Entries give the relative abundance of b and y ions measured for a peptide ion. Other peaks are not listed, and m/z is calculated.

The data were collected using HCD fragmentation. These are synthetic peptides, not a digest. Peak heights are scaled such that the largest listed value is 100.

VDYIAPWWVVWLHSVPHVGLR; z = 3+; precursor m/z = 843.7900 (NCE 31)
175.119 36 "y1",
215.103 37 "b2",
345.224 19 "y3",
378.166 63 "b3",
501.286 13 "y9^2",
678.405 100 "y6",
749.936 14 "y13^2",
842.975 36 "y14^2",
864.505 70 "y8",
984.541 71 "y16^2",
1001.564 96 "y9",
1020.060 51 "y17^2",
1076.602 15 "y18^2",
1114.648 48 "y10",
1300.727 63 "y11",
1399.796 42 "y12",
1498.864 14 "y13"

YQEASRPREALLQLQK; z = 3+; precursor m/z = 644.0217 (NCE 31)
147.113 34 "y1",
275.171 7 "y2",
292.129 8 "b2",
388.255 5 "y3",
421.172 2 "b3",
492.209 2 "b4",
494.752 3 "b8^2",
559.273 2 "b9^2",
594.791 5 "b10^2",
598.362 3 "y10^2",
651.333 19 "b11^2",
707.875 40 "b12^2",
735.342 5 "b6",
755.447 4 "y13^2",
771.905 100 "b13^2",
819.968 13 "y14^2",
828.447 54 "b14^2",
892.476 48 "b15^2"

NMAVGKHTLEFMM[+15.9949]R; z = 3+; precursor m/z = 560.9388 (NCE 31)
175.119 10 "y1",
227.101 2 "y3^2",
246.091 51 "b2",
300.635 1 "y4^2",
317.128 30 "b3",
322.154 3 "y2",
416.196 3 "b4",
420.213 8 "b8^2",
453.195 6 "y3",
540.752 21 "y8^2",
600.263 15 "y4",
601.313 14 "b6",
604.799 4 "y9^2",
633.310 35 "y10^2",
682.844 40 "y11^2",
718.363 100 "y12^2",
729.306 24 "y5",
753.849 2 "b13^2",
783.883 8 "y13^2",
839.419 2 "b8",
842.390 11 "y6",
943.438 17 "y7",
1080.496 15 "y8",
1265.613 1 "y10"

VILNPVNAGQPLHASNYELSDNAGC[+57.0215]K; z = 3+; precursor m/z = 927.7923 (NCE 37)
147.113 9 "y1",
213.160 100 "b2",
307.143 21 "y2",
326.244 15 "b3",
364.165 35 "y3",
435.202 23 "y4",
440.287 7 "b4",
549.245 29 "y5",
664.272 13 "y6",
751.304 28 "y7",
783.336 13 "y14^2",
839.878 1 "y15^2",
864.388 18 "y8",
888.404 12 "y16^2",
980.945 2 "y18^2",
993.431 10 "y9",
1016.463 4 "y19^2",
1073.484 6 "y20^2",
1123.019 1 "y21^2",
1156.494 7 "y10",
1171.545 7 "y22^2",
1228.567 3 "y23^2",
1270.537 5 "y11",
1357.569 16 "y12",
1428.606 11 "y13",
1565.665 7 "y14",
1678.749 2 "y15",
1775.802 8 "y16",
1960.882 1 "y18"

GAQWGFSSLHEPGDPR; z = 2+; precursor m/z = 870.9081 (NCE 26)
175.119 1 "y1",
257.124 1 "b3",
272.172 100 "y2",
541.273 11 "y5",
670.315 5 "y6",
742.849 3 "y13^2",
806.879 2 "y14^2",
807.374 53 "y7",
1071.501 5 "b10",
1094.522 4 "y10",
1200.543 15 "b11",
1241.591 3 "y11",
1298.612 2 "y12",
1469.644 33 "b14"

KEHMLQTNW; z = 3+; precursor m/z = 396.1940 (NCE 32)
205.097 88 "y1",
258.145 16 "b2",
263.626 13 "b4^2",
320.168 32 "b5^2",
384.197 11 "b6^2",
395.204 100 "b3",
526.244 60 "b4",
639.328 50 "b5",
767.387 22 "b6"